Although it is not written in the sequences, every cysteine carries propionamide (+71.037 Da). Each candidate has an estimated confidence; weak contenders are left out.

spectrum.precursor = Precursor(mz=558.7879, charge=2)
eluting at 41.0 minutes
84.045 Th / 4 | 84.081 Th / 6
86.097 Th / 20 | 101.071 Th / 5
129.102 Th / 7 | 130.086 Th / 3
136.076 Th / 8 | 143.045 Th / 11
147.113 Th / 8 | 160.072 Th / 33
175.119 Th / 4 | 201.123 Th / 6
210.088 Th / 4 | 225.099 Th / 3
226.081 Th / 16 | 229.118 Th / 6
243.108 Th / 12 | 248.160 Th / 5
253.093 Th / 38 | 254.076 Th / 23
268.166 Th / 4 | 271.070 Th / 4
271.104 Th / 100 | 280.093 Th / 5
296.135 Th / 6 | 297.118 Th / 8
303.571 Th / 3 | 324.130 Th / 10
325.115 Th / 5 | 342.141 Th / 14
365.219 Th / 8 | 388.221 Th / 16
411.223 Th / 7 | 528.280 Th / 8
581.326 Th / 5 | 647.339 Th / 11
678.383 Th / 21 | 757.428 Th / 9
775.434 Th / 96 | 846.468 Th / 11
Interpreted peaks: 84.045 is imm Q-NH3, 84.081 is imm K-NH3, 86.097 is imm L/I, 101.071 is imm Q, 129.102 is y1-H2O, 130.086 is y1-NH3, 136.076 is imm Y, 143.045 is b1, 147.113 is y1, 243.108 is a2, 248.160 is y2, 253.093 is b2-H2O, 254.076 is b2-NH3, 268.166 is PGL internal, 271.104 is b2, 324.130 is b3-H2O, 325.115 is b3-NH3, 342.141 is b3, 365.219 is PPGL internal, 388.221 is y7²⁺, 411.223 is y3, 528.280 is PPGLY internal, 581.326 is y5, 678.383 is y6, 757.428 is y7-H2O, 775.434 is y7, 846.468 is y8
Peptide matches:
#1 (fo)-NQAPPGLYTK, 0.55

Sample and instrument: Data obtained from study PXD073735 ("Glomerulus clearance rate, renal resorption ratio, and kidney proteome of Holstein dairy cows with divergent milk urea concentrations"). Sampled organism(s): Bos taurus. Recorded for this sample: strain: German Holstein; material: kidney cortex and medulla; medium: total mixed ration, 15% crude protein. The peptides come from proteins digested with trypsin. Data acquired on Q Exactive HF.